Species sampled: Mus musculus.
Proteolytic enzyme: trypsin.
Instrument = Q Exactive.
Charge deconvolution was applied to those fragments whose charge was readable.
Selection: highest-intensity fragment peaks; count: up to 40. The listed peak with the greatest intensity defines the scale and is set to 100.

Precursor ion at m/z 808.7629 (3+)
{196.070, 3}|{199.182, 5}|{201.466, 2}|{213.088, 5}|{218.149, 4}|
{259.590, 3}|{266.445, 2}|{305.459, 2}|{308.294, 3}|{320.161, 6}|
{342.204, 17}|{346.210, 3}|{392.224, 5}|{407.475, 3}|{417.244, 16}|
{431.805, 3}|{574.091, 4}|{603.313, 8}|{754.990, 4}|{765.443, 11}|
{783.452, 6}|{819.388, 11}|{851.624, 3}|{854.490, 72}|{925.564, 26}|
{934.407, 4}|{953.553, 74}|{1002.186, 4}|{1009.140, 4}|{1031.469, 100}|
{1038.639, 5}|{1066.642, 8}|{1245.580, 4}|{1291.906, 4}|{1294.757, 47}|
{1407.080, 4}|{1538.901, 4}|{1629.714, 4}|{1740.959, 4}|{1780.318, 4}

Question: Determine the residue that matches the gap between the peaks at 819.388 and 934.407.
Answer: The residue mass of aspartate (D) is 115.027, which matches the gap of 115.019.

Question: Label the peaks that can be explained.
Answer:
  213.088 internal PD
  218.149 y2
  342.204 internal LLD
  346.210 y3
  392.224 b8²⁺
  417.244 y4
  603.313 y6
  765.443 b8-H2O
  783.452 b8
  819.388 y8
  854.490 b9
  925.564 a10
  934.407 y9
  953.553 b10
  1031.469 y10
  1066.642 b11
  1245.580 y12
  1294.757 b13

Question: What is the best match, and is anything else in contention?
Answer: RLVGQGATAVLLDVPDSEGEAQAK, firm, 99%

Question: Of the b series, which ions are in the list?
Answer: b8, b9, b10, b11 and b13.